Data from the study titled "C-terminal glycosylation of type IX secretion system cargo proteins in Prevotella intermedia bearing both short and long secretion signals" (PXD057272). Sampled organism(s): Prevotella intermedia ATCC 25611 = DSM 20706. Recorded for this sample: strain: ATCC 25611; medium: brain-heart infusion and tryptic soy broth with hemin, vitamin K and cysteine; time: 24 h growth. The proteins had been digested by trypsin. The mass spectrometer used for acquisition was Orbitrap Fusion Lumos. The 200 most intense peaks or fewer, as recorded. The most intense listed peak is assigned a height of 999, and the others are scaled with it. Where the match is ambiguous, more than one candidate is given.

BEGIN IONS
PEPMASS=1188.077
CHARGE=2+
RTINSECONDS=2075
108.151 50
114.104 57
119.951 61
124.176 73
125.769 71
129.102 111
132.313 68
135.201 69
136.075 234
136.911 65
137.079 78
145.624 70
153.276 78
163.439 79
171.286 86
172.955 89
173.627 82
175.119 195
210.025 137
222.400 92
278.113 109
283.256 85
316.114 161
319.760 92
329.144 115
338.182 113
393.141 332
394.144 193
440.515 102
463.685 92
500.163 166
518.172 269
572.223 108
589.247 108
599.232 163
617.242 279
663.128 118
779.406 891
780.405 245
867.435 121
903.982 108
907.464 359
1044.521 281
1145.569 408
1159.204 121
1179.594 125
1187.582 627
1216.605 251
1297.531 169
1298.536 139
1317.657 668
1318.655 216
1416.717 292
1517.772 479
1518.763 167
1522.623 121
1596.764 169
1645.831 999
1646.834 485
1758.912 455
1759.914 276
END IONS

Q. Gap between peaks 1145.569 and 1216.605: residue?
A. Delta = 71.036; match: alanine (A) (residue mass 71.037).

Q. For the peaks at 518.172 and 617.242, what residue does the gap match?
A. Subtraction gives 99.070, which matches the residue mass of valine (V) (99.068).

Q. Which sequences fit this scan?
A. SDGEEVIGATVTATHQPSGTVYR - 99%

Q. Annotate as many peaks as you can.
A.
* 136.08 = imm Y
* 175.12 = y1+
* 316.11 = internal-GEE
* 338.18 = y2+
* 500.16 = b5-H2O+
* 518.17 = b5+
* 589.25 = a6+
* 599.23 = b6-H2O+
* 617.24 = b6+
* 779.41 = y7+
* 780.41 = y7+ M+1
* 907.46 = y8+
* 1044.52 = y9+
* 1145.57 = y10+
* 1216.61 = y11+
* 1317.66 = y12+
* 1318.66 = y12+ M+1
* 1416.72 = y13+
* 1517.77 = y14+
* 1518.76 = y14+ M+1
* 1645.83 = y16+
* 1646.83 = y16+ M+1
* 1758.91 = y17+
* 1759.91 = y17+ M+1

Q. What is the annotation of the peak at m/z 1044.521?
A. For m/z 1044.521, the assignment is y9+: the last 9 residues (HQPSGTVYR), charge 1+.

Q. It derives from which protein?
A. Cell envelope biogenesis protein OmpA (CTM62_09110, A0A2D3L8F9), residues 34 to 56; the same sequence is also encoded elsewhere (other genes: 11).

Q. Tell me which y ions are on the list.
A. y1, y2, y7, y8, y9, y10, y11, y12, y13, y14, y16 and y17.